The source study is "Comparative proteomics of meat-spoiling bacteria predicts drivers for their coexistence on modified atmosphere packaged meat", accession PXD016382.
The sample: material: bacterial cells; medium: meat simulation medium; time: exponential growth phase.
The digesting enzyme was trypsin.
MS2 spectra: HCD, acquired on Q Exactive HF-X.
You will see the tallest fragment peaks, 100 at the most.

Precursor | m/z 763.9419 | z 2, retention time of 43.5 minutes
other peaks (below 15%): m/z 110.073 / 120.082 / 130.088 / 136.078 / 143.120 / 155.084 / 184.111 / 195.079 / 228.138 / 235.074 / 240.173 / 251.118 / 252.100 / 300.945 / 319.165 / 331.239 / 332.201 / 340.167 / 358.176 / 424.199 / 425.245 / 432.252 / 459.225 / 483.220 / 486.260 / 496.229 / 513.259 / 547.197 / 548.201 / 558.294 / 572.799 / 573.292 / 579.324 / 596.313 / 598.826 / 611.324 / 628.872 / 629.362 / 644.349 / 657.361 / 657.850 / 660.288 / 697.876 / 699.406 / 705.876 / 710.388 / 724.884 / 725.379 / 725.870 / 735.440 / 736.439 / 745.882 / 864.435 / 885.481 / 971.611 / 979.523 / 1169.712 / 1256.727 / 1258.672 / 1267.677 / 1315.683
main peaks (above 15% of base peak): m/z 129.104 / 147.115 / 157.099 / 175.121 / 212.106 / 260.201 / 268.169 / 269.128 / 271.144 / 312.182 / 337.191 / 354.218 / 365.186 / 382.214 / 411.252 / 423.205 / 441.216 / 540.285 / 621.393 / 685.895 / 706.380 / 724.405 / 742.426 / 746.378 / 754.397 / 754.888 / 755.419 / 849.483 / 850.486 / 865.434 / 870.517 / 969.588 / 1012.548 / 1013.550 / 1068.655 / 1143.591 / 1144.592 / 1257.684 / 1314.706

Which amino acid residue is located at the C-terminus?
It is lysine (K).

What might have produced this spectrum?
(carb)-LNSTVVKPANEAIK, 90%

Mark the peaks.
{"a(1)": 129.10, "y(1)-NH3": 130.09, "y(1)": 147.12, "b(1)": 157.10, "y(2)": 260.20, "b(2)": 271.14, "y(3)": 331.24, "b(3)-H2O": 340.17, "b(3)": 358.18, "b(4)-H2O": 441.22, "b(4)": 459.23, "b(5)-H2O": 540.29, "b(5)": 558.29, "internal PANEAI": 596.31, "b(11)++": 598.83, "y(12)++": 628.87, "b(6)": 657.36, "y(13)++": 685.90, "y(7)-H2O": 724.41, "y(7)": 742.43, "parent-NH3++": 755.42, "y(8)": 870.52, "y(9)": 969.59, "y(10)": 1068.66, "y(11)": 1169.71, "y(12)": 1256.73, "b(12)": 1267.68}

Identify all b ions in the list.
b1, b2, b3, b4, b5, b6, b11 and b12.

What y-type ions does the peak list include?
y1, y2, y3, y7, y8, y9, y10, y11, y12 and y13.

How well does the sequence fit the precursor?
The theoretical m/z is 763.9305, which gives an error of +14.9 ppm.

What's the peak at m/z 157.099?
What appears at m/z 157.099 is b(1), namely the first residue (L), charge 1+.